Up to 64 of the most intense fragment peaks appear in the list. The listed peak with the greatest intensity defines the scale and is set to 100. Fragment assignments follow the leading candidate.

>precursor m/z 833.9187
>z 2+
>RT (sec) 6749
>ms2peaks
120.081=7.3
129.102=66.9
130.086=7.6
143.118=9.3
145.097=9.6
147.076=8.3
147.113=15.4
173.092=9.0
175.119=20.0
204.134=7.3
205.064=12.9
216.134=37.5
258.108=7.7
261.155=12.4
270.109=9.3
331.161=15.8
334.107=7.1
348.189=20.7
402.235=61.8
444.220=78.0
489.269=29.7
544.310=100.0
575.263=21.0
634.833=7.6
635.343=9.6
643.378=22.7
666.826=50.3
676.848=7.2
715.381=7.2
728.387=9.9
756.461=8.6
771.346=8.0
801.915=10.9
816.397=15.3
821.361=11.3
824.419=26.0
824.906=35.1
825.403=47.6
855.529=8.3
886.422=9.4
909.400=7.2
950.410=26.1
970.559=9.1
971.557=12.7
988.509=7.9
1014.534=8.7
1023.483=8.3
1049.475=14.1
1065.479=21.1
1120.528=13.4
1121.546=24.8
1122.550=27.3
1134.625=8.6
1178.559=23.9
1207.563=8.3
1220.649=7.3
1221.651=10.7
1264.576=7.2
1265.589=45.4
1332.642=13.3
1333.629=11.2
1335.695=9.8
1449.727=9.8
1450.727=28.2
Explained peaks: y1 +K at 147.113; y4 +PGT at 402.235; y5 +S at 489.269; y12^2 at 676.848; b7 at 771.346; b9 +FF at 1065.479; b10 +I at 1178.559; b11 +S at 1265.589; y1-18 at 129.102; y1-17 at 130.086; y11-17 at 1220.649; precursor-18^2 at 824.906; precursor-17^2 at 825.403; Imm-F at 120.081; y11-17 13C at 1221.651
Candidates, best first:
- NAEDRGQFFISPGTK, 90%
Modifications: none; Chemical formula: C73H111N21O24; Calculated mass: 1665.8111 Da; Mass error: +7.1 ppm; Explained intensity: 32%; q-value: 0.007; Observed mass: 1665.823 Da

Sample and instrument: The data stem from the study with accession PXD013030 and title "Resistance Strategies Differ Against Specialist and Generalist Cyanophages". The sample: organism: Synechococcus; treatment: cyanophage infection. Enzymatic digestion was performed using trypsin. MS instrument: Q Exactive | fragmentation: HCD.